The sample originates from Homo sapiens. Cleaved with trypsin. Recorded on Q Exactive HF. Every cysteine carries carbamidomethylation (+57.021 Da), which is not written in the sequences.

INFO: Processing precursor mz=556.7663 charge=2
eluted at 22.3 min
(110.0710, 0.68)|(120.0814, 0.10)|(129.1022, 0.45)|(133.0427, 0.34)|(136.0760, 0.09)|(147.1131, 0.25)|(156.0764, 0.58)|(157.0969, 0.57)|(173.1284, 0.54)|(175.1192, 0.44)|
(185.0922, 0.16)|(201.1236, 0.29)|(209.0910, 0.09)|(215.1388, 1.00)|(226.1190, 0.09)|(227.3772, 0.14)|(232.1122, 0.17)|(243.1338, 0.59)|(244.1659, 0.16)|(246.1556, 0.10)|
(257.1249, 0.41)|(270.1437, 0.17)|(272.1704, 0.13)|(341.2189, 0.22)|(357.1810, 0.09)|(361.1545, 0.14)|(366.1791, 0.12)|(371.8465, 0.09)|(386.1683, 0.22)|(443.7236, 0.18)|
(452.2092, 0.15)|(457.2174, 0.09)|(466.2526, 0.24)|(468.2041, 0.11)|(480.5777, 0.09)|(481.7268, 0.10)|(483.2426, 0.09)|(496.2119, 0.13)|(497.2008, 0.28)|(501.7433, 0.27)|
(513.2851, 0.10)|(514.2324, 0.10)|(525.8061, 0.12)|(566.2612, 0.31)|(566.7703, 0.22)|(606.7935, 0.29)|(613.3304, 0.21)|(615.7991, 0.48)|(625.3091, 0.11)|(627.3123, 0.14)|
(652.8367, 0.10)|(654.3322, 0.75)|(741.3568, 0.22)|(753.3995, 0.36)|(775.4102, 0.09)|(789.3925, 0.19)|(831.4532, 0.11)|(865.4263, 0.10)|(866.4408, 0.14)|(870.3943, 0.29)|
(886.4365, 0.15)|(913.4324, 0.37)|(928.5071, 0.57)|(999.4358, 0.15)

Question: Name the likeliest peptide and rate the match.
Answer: LEENLQETH
Assignment confidence: 0.99

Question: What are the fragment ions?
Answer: 110.0710 imm(H), 156.0764 y1, 215.1388 a2, 243.1338 b2, 257.1249 y2, 386.1683 y3, 468.2041 b4-H2O, 496.2119 y4-H2O, 497.2008 y4-NH3, 514.2324 y4, 627.3123 y5, 741.3568 y6, 870.3943 y7, 999.4358 y8

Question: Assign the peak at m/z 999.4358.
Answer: m/z 999.4358 is identified as y8, representing the last 8 residues (EENLQETH), charge 1+.

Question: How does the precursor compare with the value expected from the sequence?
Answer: +3.1 ppm, based on a calculated m/z of 556.7646.

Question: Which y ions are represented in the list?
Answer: y1, y2, y3, y4, y5, y6, y7 and y8.

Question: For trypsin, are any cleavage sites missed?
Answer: Missed cleavages: none.